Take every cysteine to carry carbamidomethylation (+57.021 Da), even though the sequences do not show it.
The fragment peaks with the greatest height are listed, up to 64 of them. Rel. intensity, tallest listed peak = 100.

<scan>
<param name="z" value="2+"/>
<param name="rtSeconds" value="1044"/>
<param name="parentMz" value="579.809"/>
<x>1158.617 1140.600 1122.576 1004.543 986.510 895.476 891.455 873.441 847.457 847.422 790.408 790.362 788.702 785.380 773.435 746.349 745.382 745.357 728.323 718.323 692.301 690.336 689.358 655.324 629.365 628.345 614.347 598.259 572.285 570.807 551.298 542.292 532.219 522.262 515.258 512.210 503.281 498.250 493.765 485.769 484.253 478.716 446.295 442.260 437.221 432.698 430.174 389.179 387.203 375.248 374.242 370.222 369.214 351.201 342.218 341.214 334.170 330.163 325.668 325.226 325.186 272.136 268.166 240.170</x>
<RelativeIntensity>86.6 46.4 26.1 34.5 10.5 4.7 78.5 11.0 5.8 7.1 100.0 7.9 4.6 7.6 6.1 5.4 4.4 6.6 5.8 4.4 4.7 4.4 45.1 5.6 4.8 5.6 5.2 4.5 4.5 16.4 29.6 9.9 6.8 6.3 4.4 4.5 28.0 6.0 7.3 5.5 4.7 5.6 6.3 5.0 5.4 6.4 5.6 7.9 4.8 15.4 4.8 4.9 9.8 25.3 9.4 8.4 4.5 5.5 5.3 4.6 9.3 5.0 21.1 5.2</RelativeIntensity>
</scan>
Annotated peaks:
790.408: y6
1158.617: prec
891.455: y7
689.358: y5
1004.543: y8
551.298: y9^2
503.281: y4
351.201: b4-18
268.166: b3
570.807: prec-18^2
873.441: y7-18
542.292: y9-18^2
369.214: b4
389.179: int(TTW)
785.380: b7
493.765: y8-18^2
430.174: int(WEN)
437.221: y7-18^2
240.170: a3
374.242: y3
Sequence: GPLTTWENLK [firm]
Modified residues: none
Formula: C53H83N13O16
Calculated mass: 1157.6081 Da
Organism: Saccharomyces cerevisiae

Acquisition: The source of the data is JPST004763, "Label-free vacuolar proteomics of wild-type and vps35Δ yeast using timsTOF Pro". Sample organism: Saccharomyces cerevisiae. Digestion enzyme: trypsin. These spectra were measured on timsTOF Pro.